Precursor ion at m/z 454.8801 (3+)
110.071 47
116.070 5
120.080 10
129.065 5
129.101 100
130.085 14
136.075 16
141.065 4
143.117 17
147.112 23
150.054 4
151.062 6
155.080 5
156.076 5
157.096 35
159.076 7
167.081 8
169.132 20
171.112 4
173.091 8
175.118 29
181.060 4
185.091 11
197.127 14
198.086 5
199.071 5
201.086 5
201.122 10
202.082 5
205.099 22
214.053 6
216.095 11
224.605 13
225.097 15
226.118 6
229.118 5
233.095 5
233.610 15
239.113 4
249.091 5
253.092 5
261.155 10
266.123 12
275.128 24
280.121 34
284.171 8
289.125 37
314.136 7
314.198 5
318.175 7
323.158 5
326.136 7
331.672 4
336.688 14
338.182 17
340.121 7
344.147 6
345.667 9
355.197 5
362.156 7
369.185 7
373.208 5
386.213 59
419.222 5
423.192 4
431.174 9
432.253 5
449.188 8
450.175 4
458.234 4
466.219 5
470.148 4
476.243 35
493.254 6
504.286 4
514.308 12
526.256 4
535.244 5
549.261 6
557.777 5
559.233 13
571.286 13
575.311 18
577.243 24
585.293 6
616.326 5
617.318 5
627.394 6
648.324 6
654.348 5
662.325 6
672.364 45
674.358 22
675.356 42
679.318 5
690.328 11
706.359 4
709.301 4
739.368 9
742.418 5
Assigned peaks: {"y1": 175.12, "b2-CH4SO": 185.09, "b2": 249.09, "b3-CH4SO": 314.14, "y5^2+": 314.20, "y3-NH3": 369.19, "y3": 386.21, "y8^2+": 493.25, "y4": 514.31, "y9-NH3^2+": 549.26, "y9^2+": 557.78, "y5": 627.39, "y6": 742.42}
Assignment: TM(+15.99)EDQDLKPNR [0.90]
Modified residues: oxidation on M2 | Precursor mass error: -4.4 ppm | Bond coverage: 7 of 10 | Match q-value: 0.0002 | Neutral mass: 1361.618 Da | Residues whose order the peaks leave open: T1-M2, D4-Q5, P9-N10
Probably co-isolated: HSHSQLPVGTGNK (3+), giving y1 147.11, b2 225.10, y2 261.16, y3 318.18, b3 362.16, y4 419.22, b4 449.19, y5 476.24, y6 575.31, b5 577.24, y7 672.36, b6 690.33

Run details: The material is from Homo sapiens. Experimental condition: strain: A549; material: cell lysate immunoprecipitate; extract: anti-FLAG immunoprecipitation. Proteins were subjected to digestion with trypsin. Measured on Orbitrap Exploris 480 (HCD).